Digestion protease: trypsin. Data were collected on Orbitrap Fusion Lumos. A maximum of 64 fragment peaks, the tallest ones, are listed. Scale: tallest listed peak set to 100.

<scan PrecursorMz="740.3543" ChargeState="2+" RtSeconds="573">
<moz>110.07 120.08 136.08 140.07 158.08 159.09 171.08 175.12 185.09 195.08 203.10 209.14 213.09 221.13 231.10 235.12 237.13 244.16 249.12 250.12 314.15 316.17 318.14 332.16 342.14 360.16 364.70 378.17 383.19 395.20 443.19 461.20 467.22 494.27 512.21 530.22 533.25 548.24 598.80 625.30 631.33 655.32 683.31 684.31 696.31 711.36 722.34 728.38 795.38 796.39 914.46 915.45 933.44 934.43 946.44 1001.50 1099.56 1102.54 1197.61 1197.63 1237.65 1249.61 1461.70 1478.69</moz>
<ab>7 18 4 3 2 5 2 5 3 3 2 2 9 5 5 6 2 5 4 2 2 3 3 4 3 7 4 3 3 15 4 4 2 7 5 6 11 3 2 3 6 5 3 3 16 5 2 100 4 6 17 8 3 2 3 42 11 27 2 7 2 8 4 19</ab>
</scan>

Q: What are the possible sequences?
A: ETFTSWPHVGYR (0.99)

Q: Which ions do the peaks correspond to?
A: 110.07 [Imm-H], 120.08 [Imm-F], 136.08 [Imm-Y], 159.09 [Imm-W], 175.12 [y1], 203.10 [a2], 209.14 [int. HV-CO], 213.09 [b2-H2O], 221.13 [int. TF-CO], 231.10 [b2], 235.12 [int. PH], 237.13 [int. HV], 249.12 [int. TF], 360.16 [b3-H2O], 364.70 [y6++], 378.17 [b3], 395.20 [y3], 461.20 [b4-H2O], 494.27 [y4], 548.24 [b5-H2O], 625.30 [y10++], 631.33 [y5], 711.36 [y6-NH3], 728.38 [y6], 914.46 [y7], 1001.50 [y8], 1102.54 [y9], 1249.61 [y10]